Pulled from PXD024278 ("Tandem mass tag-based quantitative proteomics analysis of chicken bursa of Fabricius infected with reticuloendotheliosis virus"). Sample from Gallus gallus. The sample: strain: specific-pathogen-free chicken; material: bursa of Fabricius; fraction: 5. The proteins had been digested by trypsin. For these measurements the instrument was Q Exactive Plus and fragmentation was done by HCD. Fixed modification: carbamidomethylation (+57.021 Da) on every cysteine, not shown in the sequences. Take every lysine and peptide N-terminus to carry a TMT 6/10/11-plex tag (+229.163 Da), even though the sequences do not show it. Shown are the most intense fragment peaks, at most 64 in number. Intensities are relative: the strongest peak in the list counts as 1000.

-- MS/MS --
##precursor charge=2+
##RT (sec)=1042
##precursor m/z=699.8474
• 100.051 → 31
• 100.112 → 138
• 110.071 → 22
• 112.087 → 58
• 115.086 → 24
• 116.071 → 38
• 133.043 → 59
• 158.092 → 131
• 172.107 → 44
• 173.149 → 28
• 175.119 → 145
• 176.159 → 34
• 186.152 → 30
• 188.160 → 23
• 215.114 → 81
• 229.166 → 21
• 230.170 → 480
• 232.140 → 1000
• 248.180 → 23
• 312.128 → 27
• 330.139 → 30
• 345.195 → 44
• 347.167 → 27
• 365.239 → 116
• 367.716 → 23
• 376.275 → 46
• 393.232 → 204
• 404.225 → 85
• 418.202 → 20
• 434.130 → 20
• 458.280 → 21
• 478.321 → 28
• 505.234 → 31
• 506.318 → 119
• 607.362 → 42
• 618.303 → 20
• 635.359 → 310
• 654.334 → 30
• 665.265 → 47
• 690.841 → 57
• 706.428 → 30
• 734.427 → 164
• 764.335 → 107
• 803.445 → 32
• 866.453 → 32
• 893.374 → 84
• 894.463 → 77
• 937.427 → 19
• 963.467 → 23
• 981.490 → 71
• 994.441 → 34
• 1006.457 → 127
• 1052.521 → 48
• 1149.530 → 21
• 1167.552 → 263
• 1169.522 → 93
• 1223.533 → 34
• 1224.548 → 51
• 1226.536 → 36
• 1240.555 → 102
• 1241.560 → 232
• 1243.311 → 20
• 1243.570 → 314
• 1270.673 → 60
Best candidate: YLEVCSADGR
Reliability: 99%
PTMs: only the fixed ones | Formula: C56[13C]4H96N15[15N]O20S | Calculated mass: 1397.6812 Da | Precursor error: -0.7 ppm | Share of listed intensity explained: 68% | Bond coverage: 9 of 9 | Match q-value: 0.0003 | From protein: Alpha-1-syntrophin (SNTA1, A0A8V0ZGJ3) | Position in protein: 214-223 | Taxon: Gallus gallus
Marked peaks:
m/z 112.087: immonium R-NH3
m/z 133.043: immonium C(cam)
m/z 158.092: y1-NH3
m/z 175.119: y1
m/z 215.114: y2-NH3
m/z 230.170: cleaved tag
m/z 232.140: y2
m/z 330.139: y3-NH3
m/z 347.167: y3
m/z 365.239: a1
m/z 393.232: b1
m/z 418.202: y4
m/z 434.130: int. CSAD
m/z 478.321: a2
m/z 505.234: y5
m/z 506.318: b2
m/z 607.362: a3
m/z 635.359: b3
m/z 665.265: y6
m/z 690.841: p-H2O++
m/z 706.428: a4
m/z 734.427: b4
m/z 764.335: y7
m/z 893.374: y8
m/z 894.463: b5
m/z 981.490: b6
m/z 1006.457: y9
m/z 1052.521: b7
m/z 1167.552: b8